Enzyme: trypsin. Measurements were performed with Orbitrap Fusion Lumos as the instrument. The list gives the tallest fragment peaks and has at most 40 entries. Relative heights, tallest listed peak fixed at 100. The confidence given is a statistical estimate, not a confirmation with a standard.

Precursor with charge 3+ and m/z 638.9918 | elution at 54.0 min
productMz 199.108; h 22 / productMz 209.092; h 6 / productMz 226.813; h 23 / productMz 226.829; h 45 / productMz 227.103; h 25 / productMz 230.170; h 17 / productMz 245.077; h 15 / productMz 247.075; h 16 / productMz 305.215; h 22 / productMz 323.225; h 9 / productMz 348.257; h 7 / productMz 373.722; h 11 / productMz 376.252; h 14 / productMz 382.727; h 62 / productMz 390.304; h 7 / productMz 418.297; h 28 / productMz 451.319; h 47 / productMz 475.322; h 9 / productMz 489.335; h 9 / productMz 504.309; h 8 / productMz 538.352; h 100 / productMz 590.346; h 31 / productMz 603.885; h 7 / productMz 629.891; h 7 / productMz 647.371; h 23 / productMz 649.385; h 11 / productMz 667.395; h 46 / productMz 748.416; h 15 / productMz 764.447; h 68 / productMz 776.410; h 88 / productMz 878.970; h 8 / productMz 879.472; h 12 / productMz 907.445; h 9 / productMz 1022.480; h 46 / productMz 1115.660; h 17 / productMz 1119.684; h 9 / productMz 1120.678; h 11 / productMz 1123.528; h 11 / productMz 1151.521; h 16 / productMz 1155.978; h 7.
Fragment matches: {"y1+ +K[+304.2071]": 451.32, "y2+ +S": 538.35, "y3+ +E": 667.40, "y4+ +P": 764.45, "y4++": 382.73, "b1+ +[+304.2071]-L": 418.30, "b2+ +G": 475.32, "b3+ +D": 590.35, "b4+ +G": 647.37, "b5+ +E": 776.41, "b6+ +M": 907.45, "b7+ +D": 1022.48, "b8+ +E": 1151.52, "y3-H2O+": 649.39, "y4-H2O++": 373.72, "a1+": 390.30, "a5+": 748.42, "a8+": 1123.53, "internal EP-CO": 199.11, "internal EP-H2O": 209.09, "internal EP": 227.10, "internal DE": 245.08, "internal MD": 247.08, "cleaved tag": 305.22}
Likeliest peptide: [+304.2071]-LGDGEMDEPESK[+304.2071] (confidence 0.99)
Error: -0.1 ppm | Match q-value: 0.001 | Measured neutral mass: 1913.954 Da | Cleavage: one end was not made by the enzyme